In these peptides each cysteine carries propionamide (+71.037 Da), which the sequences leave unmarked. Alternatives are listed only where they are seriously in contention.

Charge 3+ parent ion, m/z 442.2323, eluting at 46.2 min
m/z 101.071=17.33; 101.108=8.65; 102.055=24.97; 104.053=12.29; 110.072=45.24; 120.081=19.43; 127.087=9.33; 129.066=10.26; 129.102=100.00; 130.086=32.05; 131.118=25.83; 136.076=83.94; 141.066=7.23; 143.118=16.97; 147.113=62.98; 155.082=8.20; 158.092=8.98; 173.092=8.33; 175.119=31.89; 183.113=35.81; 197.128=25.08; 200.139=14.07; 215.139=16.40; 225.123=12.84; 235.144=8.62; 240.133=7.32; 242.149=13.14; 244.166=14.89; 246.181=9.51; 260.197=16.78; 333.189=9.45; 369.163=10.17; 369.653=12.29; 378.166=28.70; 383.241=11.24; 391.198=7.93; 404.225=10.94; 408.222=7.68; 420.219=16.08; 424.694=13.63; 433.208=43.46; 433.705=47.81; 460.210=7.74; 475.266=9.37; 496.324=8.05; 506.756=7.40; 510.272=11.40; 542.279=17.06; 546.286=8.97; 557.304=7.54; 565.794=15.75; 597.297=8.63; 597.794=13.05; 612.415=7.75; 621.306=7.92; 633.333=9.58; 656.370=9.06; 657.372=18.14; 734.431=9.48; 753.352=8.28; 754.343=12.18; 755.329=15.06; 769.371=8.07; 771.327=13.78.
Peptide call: LQAMM[Oxidation]THLHVK, low; else LQAM[Oxidation]MTHLHVK, low
Same sequence; the site is what is uncertain.
From protein: Forkhead box protein P1 (FOXP1, Q9H334); Protein's organism: Homo sapiens; Observed mass: 1323.675 Da
Annotated peaks under the best match:
mz,ion
147.113,y1
246.181,y2
383.241,y3
496.324,y4
734.431,y6
506.756,y8²⁺
542.279,y9²⁺
242.149,b2
129.102,y1-H2O
130.086,y1-NH3
597.297,y10-H2O²⁺
597.794,y10-NH3²⁺
225.123,b2-NH3
101.071,Imm-Q
101.108,Imm-K
104.053,Imm-M
110.072,Imm-H

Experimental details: The sample comes from Homo sapiens. Sample details: material: anti-Flag immunoprecipitate from whole-cell lysate; extract: Flag affinity pull-down, SDS-PAGE gel bands. Proteins were subjected to digestion with trypsin. Peptides were fragmented with HCD and the spectra were recorded on Q Exactive HF.